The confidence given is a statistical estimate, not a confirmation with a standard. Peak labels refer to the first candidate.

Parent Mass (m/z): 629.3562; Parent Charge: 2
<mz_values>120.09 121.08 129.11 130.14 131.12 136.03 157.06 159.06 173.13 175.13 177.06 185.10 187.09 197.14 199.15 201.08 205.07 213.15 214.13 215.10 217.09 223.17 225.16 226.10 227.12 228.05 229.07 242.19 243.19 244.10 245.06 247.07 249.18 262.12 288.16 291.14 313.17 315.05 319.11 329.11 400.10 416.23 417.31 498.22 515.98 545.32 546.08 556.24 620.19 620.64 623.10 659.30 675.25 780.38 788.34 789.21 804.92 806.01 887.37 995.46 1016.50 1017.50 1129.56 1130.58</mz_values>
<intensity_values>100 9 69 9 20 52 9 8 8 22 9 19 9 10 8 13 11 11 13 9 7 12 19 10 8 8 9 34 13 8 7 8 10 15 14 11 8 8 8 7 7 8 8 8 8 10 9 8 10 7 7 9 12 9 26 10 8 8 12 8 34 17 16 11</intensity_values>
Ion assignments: 175.13 [y1 +R] | 288.16 [y2 +L] | 417.31 [y3 +E] | 675.25 [y5 +EE] | 788.34 [y6 +L] | 887.37 [y7 +V] | 1016.50 [y8 +E] | 1129.56 [y9 +I] | 242.19 [b2 +KI] | 157.06 [y1-H2O] | 400.10 [y3-NH3] | 329.11 [y5-H2O(2+)] | 225.16 [b2-NH3] | 214.13 [a2] | 620.19 [prec-H2O(2+)] | 789.21 [y6 isotope] | 1017.50 [y8 isotope] | 1130.58 [y9 isotope]
Peptide matches:
  KIEVLEEELR [secure, 99%]
PTMs: none | Calculated mass: 1256.6976 Da | Backbone bonds with an ion: 8 of 9 | From protein: Desmoplakin (DSP, P15924) | Organism: Homo sapiens | Neutral mass: 1256.698 Da | Order not fixed by the main ion series: none

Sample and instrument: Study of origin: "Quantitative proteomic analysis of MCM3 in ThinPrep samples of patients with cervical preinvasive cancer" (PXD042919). Origin (species): Homo sapiens. Pilot clinical proteomics study testing whether proteins measured in residual ThinPrep cervical cytology samples (notably MCM3 and EVPL) can discriminate women with no lesion (NILM), ASC-US and low-grade lesion or worse (≥LSIL). These runs are the label-free DDA shotgun analyses of individual patient ThinPrep samples, measured in monthly batches on two Orbitrap instruments; targeted PRM was used for quantification. Recorded for this sample: material: cervical cytology cells (ThinPrep liquid-based sample); method: Orbitrap Fusion Lumos, DDA. Protein cleavage by trypsin. MS2 resolution: low (0.5 m/z tolerance).